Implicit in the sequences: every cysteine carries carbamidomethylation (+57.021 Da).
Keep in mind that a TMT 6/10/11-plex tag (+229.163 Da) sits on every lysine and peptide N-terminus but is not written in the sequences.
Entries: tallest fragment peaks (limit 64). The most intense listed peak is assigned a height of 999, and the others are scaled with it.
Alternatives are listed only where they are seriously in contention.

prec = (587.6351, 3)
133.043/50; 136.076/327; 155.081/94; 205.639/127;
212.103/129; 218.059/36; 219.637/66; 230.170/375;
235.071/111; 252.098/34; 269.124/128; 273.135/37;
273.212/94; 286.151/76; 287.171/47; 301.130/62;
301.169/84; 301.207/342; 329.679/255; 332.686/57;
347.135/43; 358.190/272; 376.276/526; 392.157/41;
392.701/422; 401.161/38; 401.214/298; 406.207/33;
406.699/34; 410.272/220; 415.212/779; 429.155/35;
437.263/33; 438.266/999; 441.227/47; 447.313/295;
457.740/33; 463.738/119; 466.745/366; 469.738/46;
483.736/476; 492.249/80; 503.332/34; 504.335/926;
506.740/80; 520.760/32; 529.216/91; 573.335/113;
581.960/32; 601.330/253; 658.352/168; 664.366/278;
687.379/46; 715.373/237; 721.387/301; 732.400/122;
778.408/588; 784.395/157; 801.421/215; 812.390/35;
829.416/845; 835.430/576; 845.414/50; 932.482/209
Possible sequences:
  AHYGGNPGGGCGAK: 99%
Modified residues: only the fixed ones
Elemental formula: C69[13C]8H119N21[15N]2O22S
Calculated mass: 1759.8830 Da
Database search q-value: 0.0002
Order not shown by the fragments: none
Annotated peaks:
133.043,imm C(cam)
136.076,imm Y
155.081,int. PG
212.103,int. NP
218.059,int. GC
219.637,b2^2
230.170,whole tag
269.124,int. GNP
273.135,int. HY-28
273.212,a1
301.130,int. HY
301.169,b3^2
301.207,b1
329.679,b4^2
332.686,y4^2
358.190,b5^2
376.276,y1
392.157,int. YGGN
406.207,b6-18^2
406.699,b6-17^2
410.272,a2
415.212,b6^2
429.155,int. PGGGC
438.266,b2
447.313,y2
463.738,b7^2
466.745,y8^2
483.736,b8-17^2
492.249,b8^2
504.335,y3
520.760,b9^2
573.335,a3
581.960,precursor-17^3
601.330,b3
658.352,b4
664.366,y4
687.379,a5
715.373,b5
721.387,y5
778.408,y6
801.421,a6
812.390,b6-17
829.416,b6
835.430,y7
932.482,y8

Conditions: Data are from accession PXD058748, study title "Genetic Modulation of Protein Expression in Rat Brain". Sample from Rattus norvegicus. Sample conditions: material: whole brain. Protein digestion was performed with trypsin. Tandem mass spectra were obtained on Orbitrap Fusion by means of HCD fragmentation.